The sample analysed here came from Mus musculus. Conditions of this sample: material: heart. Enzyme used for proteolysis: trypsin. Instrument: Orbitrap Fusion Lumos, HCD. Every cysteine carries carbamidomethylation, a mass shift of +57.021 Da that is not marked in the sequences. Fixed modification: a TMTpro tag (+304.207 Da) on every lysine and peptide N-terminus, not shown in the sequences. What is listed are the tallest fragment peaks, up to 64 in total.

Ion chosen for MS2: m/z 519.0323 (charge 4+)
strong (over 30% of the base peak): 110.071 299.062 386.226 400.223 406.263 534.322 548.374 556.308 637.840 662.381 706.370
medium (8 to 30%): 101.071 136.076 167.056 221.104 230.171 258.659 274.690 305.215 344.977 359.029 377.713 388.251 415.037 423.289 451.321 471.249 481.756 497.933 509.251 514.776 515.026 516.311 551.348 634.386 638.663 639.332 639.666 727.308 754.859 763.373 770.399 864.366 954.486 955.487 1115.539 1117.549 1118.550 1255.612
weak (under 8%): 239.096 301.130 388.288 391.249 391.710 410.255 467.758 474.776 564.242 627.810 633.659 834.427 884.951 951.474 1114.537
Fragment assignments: y1 at 451.321; y2 at 548.374; y2++ at 274.690; y4++ at 410.255; y5++ at 474.776; y6++ at 556.308; y7++ at 637.840; y8++ at 706.370; y8+++ at 471.249; y9++ at 770.399; y10++ at 834.427; b1 at 406.263; b2 at 534.322; b3 at 662.381; b4++ at 400.223; b5++ at 481.756; b7++ at 627.810; b9++ at 763.373; b9+++ at 509.251; b2-H2O at 516.311; b4-NH3++ at 391.710; b9-NH3++ at 754.859; a3 at 634.386; p-NH3++++ at 514.776; HY internal at 301.130; YERD internal at 564.242; imm Q at 101.071; imm H at 110.071; imm Y at 136.076; intact tag at 305.215; p-NH3++++ iso1 at 515.026
Ranking:
1. TQQHYYERDPK, 0.99
PTMs: only the fixed ones
Intensity explained: 64%
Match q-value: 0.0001
Order not fixed by the main ion series: R8-D9